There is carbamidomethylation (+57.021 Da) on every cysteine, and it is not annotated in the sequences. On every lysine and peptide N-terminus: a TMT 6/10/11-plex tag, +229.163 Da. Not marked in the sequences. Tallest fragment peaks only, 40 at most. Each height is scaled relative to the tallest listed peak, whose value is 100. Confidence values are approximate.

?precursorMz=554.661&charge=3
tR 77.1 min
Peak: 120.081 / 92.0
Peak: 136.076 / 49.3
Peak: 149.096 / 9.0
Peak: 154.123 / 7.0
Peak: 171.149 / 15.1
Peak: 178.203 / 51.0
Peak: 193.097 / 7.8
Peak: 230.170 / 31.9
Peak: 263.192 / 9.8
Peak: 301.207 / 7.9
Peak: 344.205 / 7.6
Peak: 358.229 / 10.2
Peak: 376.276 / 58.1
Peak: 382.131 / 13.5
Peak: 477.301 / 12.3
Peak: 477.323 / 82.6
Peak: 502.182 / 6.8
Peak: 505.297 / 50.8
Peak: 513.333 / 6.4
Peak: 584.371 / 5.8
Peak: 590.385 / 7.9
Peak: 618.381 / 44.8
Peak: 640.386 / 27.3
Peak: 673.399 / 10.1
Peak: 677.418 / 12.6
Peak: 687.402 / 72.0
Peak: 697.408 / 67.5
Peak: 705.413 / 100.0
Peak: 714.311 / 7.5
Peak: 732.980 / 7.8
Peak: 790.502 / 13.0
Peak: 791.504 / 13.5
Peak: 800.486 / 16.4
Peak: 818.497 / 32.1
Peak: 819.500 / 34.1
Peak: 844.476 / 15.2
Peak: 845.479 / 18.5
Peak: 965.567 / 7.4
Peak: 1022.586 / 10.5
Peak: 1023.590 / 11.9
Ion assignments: 376.276 [y1 +K], 477.323 [y2 +T], 640.386 [y3 +Y], 697.408 [y4 +G], 844.476 [y5 +F], 301.207 [b1 +A], 358.229 [b2 +G], 505.297 [b3 +F], 618.381 [b4 +L], 705.413 [b5 +S], 818.497 [b6 +L], 965.567 [b7 +F], 1022.586 [b8 +G], 687.402 [b5-18], 800.486 [b6-18], 477.301 [a3], 590.385 [a4], 677.418 [a5], 790.502 [a6], 120.081 [immonium F], 136.076 [immonium Y], 230.170 [whole tag], 1023.590 [b8 M+1]
Proposed peptide: AGFLSLFGYTK
Posterior probability: 0.99
Chemical formula: C75[13C]8H126N14[15N]2O19; Intensity explained: 78%; Measured neutral mass: 1660.961 Da; Stretches of unproven order: none

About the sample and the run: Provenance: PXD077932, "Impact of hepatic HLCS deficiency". Species of origin: Mus musculus. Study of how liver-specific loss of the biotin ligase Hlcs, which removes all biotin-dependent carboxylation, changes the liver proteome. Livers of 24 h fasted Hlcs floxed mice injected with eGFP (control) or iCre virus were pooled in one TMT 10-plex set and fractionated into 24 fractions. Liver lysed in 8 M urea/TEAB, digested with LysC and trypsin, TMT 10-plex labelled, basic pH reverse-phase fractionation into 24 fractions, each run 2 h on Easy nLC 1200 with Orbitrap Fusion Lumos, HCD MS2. The sample: run type: fraction series; material: liver; genotype: Hlcs floxed; time: 24 h fasted; tmt mix: eGFP-injected control and iCre-injected Hlcs liver knockout; fraction: 23. Digested with trypsin. The instrument was Orbitrap Fusion Lumos, and the fragmentation method was HCD.